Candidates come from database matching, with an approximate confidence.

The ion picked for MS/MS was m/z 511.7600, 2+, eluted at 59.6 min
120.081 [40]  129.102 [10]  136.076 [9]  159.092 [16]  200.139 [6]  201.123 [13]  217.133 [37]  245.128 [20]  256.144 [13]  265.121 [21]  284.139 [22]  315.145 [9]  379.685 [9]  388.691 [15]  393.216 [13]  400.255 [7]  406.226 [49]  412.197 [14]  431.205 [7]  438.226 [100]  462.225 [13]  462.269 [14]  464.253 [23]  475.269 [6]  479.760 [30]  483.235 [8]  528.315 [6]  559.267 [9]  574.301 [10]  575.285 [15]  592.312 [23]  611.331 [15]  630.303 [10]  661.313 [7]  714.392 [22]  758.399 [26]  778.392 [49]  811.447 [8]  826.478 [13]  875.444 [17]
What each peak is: 265.12 is y2, 393.22 is y3, 464.25 is y4, 592.31 is y5, 778.39 is y6, 875.44 is y7, 438.23 is y7^2+, 245.13 is b2, 431.21 is b3, 559.27 is b4, 630.30 is b5, 758.40 is b6, 201.12 is y2-CH4SO, 400.26 is y4-CH4SO, 528.32 is y5-CH4SO, 575.29 is y5-NH3, 714.39 is y6-CH4SO, 811.45 is y7-CH4SO, 406.23 is y7-CH4SO^2+, 217.13 is a2, 479.76 is p-CH4SO^2+, 200.14 is AK internal, 256.14 is PW-CO internal, 284.14 is PW internal, 315.15 is WQ internal, 412.20 is PWQ internal, 483.24 is PWQA internal, 611.33 is PWQAK internal, 120.08 is Imm-F, 159.09 is Imm-W
Top hit: FPWQAKM(+15.99)V (prob. 99%)
Molecular formula: C49H71N11O11S
Monoisotopic mass: 1021.5055 Da
Neutral mass: 1021.505 Da

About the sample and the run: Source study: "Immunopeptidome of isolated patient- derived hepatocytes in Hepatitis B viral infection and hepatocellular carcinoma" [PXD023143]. Material from Homo sapiens was analysed. Sample conditions: extract: HLA-I bound peptides (immunoprecipitation). No protease step here; the peptides were measured undigested. MS2 spectra: HCD, acquired on Orbitrap Fusion Lumos.